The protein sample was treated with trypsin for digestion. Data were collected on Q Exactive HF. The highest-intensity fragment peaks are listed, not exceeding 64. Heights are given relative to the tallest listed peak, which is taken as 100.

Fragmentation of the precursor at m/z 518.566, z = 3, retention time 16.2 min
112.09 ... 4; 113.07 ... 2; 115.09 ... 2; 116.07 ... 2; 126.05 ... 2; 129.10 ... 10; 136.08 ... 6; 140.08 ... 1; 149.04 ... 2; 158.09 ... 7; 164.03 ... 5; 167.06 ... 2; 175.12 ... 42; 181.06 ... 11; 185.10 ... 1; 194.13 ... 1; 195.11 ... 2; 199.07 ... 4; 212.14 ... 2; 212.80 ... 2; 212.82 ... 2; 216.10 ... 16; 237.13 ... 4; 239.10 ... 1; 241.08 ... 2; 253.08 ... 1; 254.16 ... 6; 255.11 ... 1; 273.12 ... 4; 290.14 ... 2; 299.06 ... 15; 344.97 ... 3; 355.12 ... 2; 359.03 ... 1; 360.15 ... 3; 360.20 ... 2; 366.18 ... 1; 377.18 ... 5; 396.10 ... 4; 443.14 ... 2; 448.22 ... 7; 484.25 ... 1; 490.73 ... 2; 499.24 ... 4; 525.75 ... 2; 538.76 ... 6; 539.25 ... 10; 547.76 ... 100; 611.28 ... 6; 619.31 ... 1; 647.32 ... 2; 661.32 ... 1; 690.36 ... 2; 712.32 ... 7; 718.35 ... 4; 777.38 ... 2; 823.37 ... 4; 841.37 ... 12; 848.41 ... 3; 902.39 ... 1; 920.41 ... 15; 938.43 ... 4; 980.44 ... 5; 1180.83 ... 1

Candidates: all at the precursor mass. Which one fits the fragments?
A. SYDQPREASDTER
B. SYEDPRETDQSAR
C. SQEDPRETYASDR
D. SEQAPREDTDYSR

SQEDPRETYASDR (C). A count of matched b and y ions gives 1 for A, 1 for B, 10 for C and 1 for D.

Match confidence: very high
Peak labels:
- imm. R-NH3, 112.09
- imm. Y, 136.08
- y1-NH3, 158.09
- y1, 175.12
- b2-NH3, 199.07
- b2, 216.10
- int(PR), 254.16
- y2-NH3, 273.12
- y2, 290.14
- y3-NH3, 360.15
- y3, 377.18
- b4-NH3, 443.14
- y4, 448.22
- int(PRET), 484.25
- y8-NH3++, 490.73
- y8++, 499.24
- y9-H2O++, 538.76
- y9-NH3++, 539.25
- y9++, 547.76
- y5, 611.28
- y6, 712.32
- int(PRETYA), 718.35
- y7-H2O, 823.37
- y7, 841.37
- y8-NH3, 980.44